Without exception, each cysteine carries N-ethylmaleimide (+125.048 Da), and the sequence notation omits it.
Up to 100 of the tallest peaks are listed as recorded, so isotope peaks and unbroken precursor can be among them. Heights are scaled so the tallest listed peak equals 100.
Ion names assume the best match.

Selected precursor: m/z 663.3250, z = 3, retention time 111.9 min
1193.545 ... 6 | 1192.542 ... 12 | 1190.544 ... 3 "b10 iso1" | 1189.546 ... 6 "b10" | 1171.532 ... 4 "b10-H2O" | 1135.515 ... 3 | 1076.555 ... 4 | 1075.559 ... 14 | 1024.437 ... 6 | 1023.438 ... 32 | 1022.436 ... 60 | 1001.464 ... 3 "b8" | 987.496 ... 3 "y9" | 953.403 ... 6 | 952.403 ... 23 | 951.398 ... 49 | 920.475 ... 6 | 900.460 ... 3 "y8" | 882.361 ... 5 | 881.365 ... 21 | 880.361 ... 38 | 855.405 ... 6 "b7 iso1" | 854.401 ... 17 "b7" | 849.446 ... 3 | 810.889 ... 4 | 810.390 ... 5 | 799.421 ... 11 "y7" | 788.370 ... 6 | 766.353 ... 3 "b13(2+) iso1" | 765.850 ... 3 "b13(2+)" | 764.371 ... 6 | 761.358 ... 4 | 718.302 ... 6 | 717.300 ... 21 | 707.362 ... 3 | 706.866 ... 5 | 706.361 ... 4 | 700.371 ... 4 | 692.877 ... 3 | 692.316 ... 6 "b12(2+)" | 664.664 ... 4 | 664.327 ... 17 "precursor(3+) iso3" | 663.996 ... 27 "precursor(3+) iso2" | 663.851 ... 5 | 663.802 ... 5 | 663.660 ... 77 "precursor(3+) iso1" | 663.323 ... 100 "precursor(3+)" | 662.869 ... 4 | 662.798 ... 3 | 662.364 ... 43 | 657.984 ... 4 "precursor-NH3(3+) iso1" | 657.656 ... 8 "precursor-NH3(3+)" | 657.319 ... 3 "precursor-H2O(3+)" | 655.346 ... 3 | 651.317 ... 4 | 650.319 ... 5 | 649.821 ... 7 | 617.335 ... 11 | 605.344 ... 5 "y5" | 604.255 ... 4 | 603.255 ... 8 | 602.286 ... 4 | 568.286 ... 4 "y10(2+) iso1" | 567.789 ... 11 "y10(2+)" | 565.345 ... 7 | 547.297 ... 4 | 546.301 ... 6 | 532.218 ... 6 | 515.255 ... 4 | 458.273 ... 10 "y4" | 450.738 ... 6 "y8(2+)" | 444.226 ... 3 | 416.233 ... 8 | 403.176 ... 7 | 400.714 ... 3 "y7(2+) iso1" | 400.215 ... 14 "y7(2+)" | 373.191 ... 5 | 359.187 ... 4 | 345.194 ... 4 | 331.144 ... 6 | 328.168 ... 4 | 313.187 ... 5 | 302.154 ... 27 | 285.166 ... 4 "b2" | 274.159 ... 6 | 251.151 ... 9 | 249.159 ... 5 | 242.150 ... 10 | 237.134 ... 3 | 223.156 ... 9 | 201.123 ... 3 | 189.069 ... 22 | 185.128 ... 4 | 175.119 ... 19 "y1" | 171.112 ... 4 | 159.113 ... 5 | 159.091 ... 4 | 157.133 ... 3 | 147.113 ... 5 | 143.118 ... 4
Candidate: RQPVEEDFSTHGFPSVR, 99%
Modified residues: none
Error: -0.8 ppm
Matched intensity: 36%
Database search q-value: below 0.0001
Precursor neutral mass: 1986.953 Da

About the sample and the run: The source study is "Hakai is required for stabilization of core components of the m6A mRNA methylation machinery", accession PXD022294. Sample source (organism): Drosophila melanogaster. Protease used: trypsin. The measurements used Q Exactive Plus as the mass spectrometer and HCD for fragmentation.